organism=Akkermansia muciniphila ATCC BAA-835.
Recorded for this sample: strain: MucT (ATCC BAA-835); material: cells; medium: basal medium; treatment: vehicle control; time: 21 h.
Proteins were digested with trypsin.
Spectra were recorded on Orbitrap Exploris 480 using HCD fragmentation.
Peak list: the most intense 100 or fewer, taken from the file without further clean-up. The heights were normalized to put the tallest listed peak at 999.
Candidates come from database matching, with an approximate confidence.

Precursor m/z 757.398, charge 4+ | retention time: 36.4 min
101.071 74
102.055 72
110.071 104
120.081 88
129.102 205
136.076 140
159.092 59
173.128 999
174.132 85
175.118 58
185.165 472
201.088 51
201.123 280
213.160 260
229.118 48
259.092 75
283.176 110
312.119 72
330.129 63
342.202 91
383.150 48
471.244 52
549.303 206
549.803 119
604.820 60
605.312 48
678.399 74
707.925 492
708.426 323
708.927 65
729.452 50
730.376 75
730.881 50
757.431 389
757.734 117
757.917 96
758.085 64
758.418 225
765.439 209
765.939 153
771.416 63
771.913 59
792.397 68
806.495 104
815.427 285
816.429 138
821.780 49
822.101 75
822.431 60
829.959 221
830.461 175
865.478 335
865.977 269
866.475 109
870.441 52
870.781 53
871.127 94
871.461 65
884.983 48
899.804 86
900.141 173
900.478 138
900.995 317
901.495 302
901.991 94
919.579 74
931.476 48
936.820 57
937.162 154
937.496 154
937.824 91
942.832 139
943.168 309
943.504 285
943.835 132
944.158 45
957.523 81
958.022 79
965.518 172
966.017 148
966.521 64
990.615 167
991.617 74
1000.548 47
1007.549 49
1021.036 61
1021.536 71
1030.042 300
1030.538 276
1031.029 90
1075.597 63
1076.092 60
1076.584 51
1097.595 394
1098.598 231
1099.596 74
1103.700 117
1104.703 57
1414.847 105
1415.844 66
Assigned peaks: 175.118: y1+ | 815.427: y7+ | 1000.548: y9+ | 1097.595: y10+ | 549.303: y10++ | 730.376: y13++ | 900.995: y16++ | 957.523: y17++ | 1075.597: y19++ | 821.780: y22+++ | 899.804: y24+++ | 942.832: y25+++ | 201.123: b2+ | 604.820: y11-NH3++ | 771.416: y14-NH3++ | 173.128: a2+ | 283.176: int. PGK | 342.202: int. VLE | 101.071: immonium Q | 102.055: immonium E | 110.071: immonium H | 120.081: immonium F | 136.076: immonium Y | 174.132: a2+ 13C | 549.803: y10++ 13C | 730.881: y13++ 13C | 771.913: y14-NH3++ 13C | 816.429: y7+ 13C | 900.141: y24+++ 13C | 900.478: y24+++ 13C2 | 901.495: y16++ 13C | 901.991: y16++ 13C2 | 943.168: y25+++ 13C | 943.504: y25+++ 13C2 | 943.835: y25+++ 13C3 | 958.022: y17++ 13C | 1076.092: y19++ 13C | 1098.598: y10+ 13C | 1099.596: y10+ 13C2
Top hit: SIESFANQHVLELVAYQPGKPIEETAR
Reliability: 0.99
Mods: none
Formula: C135H212N36O43
Calculated mass: 3025.5509 Da
Matched intensity: 44%
Bond coverage: 11 of 26
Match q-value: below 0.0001
Observed mass: 3025.563 Da